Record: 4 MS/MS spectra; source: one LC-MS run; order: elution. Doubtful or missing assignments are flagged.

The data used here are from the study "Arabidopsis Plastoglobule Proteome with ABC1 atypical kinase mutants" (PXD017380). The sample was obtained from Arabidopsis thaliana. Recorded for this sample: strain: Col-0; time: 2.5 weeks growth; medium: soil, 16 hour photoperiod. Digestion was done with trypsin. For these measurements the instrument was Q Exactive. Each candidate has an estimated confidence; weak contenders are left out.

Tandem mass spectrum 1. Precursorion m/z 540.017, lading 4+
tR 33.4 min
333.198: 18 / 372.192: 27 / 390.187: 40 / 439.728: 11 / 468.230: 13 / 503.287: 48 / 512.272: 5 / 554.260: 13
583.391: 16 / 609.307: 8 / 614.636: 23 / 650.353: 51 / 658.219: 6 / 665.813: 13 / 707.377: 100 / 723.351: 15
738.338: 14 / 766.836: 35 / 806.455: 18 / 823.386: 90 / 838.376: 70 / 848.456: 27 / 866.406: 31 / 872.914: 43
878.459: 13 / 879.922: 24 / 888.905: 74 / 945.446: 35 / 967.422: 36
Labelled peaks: no assignments
Plausible peptides: no peptide assigned

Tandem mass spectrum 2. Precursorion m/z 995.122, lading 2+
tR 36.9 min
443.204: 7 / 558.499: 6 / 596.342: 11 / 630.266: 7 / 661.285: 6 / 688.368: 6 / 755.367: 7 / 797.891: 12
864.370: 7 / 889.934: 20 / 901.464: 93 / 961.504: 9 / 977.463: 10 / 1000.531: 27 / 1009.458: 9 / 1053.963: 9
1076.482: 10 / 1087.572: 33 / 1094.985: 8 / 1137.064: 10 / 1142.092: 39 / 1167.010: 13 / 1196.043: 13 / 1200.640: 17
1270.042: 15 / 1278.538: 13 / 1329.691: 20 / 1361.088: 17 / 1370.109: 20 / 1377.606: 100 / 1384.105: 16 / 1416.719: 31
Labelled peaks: no assignments
Plausible peptides: unknown

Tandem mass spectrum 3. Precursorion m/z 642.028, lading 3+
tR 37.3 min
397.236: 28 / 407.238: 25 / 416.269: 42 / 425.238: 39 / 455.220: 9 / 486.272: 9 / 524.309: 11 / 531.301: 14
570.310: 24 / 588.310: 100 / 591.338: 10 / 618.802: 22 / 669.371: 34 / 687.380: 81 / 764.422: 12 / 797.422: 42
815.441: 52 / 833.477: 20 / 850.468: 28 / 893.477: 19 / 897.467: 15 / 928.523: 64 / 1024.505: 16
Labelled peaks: no assignments
Plausible peptides: none found

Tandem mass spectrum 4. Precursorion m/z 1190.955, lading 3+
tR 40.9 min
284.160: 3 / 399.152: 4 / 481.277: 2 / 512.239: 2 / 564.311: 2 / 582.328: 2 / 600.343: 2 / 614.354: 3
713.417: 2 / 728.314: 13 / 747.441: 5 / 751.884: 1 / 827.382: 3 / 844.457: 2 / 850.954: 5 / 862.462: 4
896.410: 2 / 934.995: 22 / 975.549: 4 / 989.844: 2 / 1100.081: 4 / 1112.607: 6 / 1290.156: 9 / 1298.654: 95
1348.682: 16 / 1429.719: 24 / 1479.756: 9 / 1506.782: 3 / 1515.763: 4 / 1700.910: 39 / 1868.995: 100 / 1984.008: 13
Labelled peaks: no assignments
Plausible peptides: not identified